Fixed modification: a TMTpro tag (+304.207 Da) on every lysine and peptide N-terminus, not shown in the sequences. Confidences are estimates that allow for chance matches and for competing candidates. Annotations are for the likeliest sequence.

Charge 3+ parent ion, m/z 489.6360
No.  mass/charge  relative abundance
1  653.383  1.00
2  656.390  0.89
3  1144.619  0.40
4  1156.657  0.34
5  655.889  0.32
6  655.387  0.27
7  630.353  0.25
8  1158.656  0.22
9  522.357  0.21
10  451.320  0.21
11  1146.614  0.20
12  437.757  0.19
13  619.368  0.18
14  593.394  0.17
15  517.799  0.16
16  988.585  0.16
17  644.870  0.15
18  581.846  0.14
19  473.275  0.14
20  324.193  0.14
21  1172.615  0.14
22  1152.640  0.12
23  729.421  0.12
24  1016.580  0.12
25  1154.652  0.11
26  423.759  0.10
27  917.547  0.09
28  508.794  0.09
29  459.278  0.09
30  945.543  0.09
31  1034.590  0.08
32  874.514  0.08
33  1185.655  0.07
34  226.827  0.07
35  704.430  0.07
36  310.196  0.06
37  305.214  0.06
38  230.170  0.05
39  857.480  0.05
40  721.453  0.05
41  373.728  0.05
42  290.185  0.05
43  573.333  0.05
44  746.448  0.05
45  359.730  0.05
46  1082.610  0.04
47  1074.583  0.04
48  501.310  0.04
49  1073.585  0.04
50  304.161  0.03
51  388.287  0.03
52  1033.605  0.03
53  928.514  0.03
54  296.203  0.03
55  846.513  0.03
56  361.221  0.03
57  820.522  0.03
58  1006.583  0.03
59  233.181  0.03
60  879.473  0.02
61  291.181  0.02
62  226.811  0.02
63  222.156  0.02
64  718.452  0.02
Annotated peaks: 451.320: y1, 522.357: y2, 593.394: y3, 721.453: y4, 820.522: y5, 1006.583: y7, 324.193: b3²⁺, 746.448: b4, 373.728: b4²⁺, 874.514: b5, 437.757: b5²⁺, 945.543: b6, 473.275: b6²⁺, 1016.580: b7, 508.794: b7²⁺, 704.430: y4-NH3, 501.310: b2-NH3, 630.353: b3-NH3, 729.421: b4-NH3, 857.480: b5-NH3, 928.514: b6-NH3, 718.452: a4, 846.513: a5, 917.547: a6, 988.585: a7, 305.214: intact tag
Interpretation: RGEVQAAK 0.99
Mods: only the fixed ones | Monoisotopic mass: 1465.8862 Da | Intensity explained: 31% | Residues whose order the peaks leave open: G2-E3

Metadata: enzyme=trypsin. Note that the instrument was Orbitrap Fusion Lumos.